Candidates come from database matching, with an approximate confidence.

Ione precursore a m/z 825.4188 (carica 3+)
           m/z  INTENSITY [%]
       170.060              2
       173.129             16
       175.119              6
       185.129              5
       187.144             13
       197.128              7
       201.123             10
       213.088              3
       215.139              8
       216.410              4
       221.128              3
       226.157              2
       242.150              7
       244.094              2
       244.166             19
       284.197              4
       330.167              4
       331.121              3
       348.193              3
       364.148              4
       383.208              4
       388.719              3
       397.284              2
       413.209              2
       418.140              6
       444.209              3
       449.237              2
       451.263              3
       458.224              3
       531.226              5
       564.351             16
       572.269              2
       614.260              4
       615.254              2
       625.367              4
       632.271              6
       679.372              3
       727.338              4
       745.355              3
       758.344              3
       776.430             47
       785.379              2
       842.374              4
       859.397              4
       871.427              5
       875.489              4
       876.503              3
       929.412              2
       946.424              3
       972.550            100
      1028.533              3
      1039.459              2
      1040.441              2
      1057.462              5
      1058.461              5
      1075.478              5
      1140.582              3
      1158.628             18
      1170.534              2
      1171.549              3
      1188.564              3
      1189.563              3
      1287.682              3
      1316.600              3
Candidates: no peptide assigned

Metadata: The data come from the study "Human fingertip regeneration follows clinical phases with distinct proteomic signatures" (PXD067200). Sample: Homo sapiens. Human fingertip amputations were treated with a silicone finger cap with a reservoir from which wound fluid was collected at regular intervals during regeneration. Wound fluid proteomes were profiled by gel-based LC-MS/MS to characterize four clinically defined regeneration phases (coagulation, hypergranulation, proliferation, epithelialization). Each wound fluid sample was separated on a gel and cut into several regions that were measured separately. Sample details: material: wound fluid; clinical group: fingertip amputation wound; treatment: silicone finger cap. Protease for the digest: trypsin. Measured on Q Exactive HF.